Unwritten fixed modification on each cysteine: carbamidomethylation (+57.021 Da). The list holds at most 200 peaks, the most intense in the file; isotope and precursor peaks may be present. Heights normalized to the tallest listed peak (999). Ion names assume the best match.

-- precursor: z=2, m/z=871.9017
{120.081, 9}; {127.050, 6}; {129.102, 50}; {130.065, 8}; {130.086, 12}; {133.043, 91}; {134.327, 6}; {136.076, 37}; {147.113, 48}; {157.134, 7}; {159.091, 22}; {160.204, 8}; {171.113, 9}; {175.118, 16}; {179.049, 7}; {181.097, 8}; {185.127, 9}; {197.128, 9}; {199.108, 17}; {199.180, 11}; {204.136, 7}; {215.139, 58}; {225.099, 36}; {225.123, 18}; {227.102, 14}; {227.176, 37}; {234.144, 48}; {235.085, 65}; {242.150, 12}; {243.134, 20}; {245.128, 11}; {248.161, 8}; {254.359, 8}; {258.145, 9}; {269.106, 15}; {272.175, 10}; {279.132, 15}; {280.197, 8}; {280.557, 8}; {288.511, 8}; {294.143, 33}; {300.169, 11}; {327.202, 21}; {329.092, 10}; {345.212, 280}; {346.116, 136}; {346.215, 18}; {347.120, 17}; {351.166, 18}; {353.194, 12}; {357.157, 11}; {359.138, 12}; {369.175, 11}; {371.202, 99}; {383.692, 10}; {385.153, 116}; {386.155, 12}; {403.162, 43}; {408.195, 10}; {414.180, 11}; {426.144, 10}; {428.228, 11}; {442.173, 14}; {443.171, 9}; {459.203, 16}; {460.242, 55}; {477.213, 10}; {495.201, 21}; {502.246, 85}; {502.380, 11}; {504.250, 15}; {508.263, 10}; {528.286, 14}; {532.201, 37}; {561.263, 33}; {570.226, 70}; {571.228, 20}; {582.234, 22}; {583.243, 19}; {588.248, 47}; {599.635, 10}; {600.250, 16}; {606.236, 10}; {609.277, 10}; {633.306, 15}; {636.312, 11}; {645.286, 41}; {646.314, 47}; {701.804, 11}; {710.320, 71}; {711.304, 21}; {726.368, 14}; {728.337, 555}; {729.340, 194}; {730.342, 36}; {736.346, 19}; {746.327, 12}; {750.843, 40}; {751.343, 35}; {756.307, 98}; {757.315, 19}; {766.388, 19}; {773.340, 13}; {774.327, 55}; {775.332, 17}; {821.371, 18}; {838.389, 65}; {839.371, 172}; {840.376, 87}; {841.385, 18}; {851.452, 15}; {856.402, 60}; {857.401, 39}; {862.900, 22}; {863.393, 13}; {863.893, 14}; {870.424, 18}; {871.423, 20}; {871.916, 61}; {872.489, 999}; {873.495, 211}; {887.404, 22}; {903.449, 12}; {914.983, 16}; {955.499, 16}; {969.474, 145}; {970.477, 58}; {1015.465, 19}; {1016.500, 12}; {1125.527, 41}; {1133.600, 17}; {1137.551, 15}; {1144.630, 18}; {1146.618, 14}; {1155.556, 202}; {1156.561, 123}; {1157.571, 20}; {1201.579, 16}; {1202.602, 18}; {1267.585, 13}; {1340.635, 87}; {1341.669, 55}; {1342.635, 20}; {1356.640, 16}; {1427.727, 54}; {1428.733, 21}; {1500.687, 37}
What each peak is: y1 at 147.113, y2 at 234.144, y3 at 371.202, y4 at 502.246, y6 at 728.337, y7 at 856.402, y8 at 969.474, y9 at 1155.556, y11 at 1340.635, y12 at 1500.687, y12++ at 750.843, b2 at 243.134, b3 at 403.162, b5 at 588.248, b6 at 774.327, b7 at 887.404, b8 at 1015.465, y1-H2O at 129.102, y1-NH3 at 130.086, y3-H2O at 353.194, y6-H2O at 710.320, y6-NH3 at 711.304, y7-H2O at 838.389, y7-NH3 at 839.371, y9-H2O at 1137.551, y10-H2O++ at 633.306, b2-H2O at 225.123, b3-H2O at 385.153, b4-H2O at 442.173, b5-H2O at 570.226, b6-H2O at 756.307, b12-H2O++ at 746.327, a2 at 215.139, precursor-H2O++ at 862.900, internal PE-CO at 199.108, internal HS at 225.099, internal PE at 227.102, internal LQ at 242.150, internal MH at 269.106, internal WL-CO at 272.175, internal WL at 300.169, internal CGQ at 346.116, internal QWL at 428.228, internal LCGQ at 459.203, internal PEMH at 495.201, internal PEMHS at 582.234, immonium C(cam) at 133.043, immonium W at 159.091, internal CGQ iso1 at 347.120, b3-H2O iso1 at 386.155, b5-H2O iso1 at 571.228, y6 iso1 at 729.340, y6 iso2 at 730.342, y12++ iso1 at 751.343, b6-H2O iso1 at 757.315, b6 iso1 at 775.332, y7-NH3 iso1 at 840.376, y7-NH3 iso2 at 841.385, y7 iso1 at 857.401, y8 iso1 at 970.477, y9 iso1 at 1156.561, y9 iso2 at 1157.571
First choice: ELCGQWLQPEMHSK
Assignment confidence: 99%
Not ruled out: nothing close
Calculated monoisotopic mass: 1741.7916 Da
Explained intensity: 55%
Source protein: Zinc finger protein with KRAB and SCAN domains 4 (ZKSCAN4, Q969J2)
Position in protein: 76-89
Neutral mass: 1741.789 Da
Stretches of unproven order: E1-L2, G4-Q5, P9-E10

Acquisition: Sample: Homo sapiens. Sample details: strain: K562; treatment: none (nuclear proteome); extract: nuclear extract, FASP digest; method: label-free, SAX fractionation; fraction: SAX pH 8. The proteins were cleaved with trypsin. The fragments were produced by HCD.